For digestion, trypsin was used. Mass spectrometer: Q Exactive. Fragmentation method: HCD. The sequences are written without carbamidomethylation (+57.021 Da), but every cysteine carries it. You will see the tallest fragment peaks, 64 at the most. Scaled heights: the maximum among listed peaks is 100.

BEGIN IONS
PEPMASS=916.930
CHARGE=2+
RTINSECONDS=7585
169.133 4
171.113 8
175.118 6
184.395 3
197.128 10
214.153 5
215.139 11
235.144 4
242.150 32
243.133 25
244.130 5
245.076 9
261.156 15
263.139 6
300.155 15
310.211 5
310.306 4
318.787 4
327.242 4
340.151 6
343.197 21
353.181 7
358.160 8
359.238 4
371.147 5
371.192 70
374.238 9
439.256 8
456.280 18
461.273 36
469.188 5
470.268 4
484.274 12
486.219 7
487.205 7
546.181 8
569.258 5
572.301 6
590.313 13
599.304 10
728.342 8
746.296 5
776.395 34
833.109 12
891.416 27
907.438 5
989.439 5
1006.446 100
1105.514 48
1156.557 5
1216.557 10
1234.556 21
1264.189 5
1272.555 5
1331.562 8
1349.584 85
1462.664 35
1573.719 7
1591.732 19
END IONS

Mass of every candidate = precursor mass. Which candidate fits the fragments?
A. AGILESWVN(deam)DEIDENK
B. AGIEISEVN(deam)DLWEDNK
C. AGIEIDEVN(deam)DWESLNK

Answer: C

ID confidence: 99%
Assigned peaks: int. GI = 171.113; a3 = 214.153; int. IE-CO = 215.139; b3 = 242.150; int. IE = 243.133; y2-NH3 = 244.130; int. DE = 245.076; y2 = 261.156; int. GIE = 300.155; int. EID-H2O = 340.151; a4 = 343.197; b4-H2O = 353.181; int. EID = 358.160; b4 = 371.192; y3 = 374.238; a5 = 456.280; y4 = 461.273; b5 = 484.274; int. EIDE = 487.205; int. N(deam)DWE = 546.181; y5-H2O = 572.301; y5 = 590.313; b6 = 599.304; b7 = 728.342; y6 = 776.395; y7 = 891.416; y8 = 1006.446; y9 = 1105.514; y10-H2O = 1216.557; y10 = 1234.556; y11-H2O = 1331.562; y11 = 1349.584; y12 = 1462.664; y13-H2O = 1573.719; y13 = 1591.732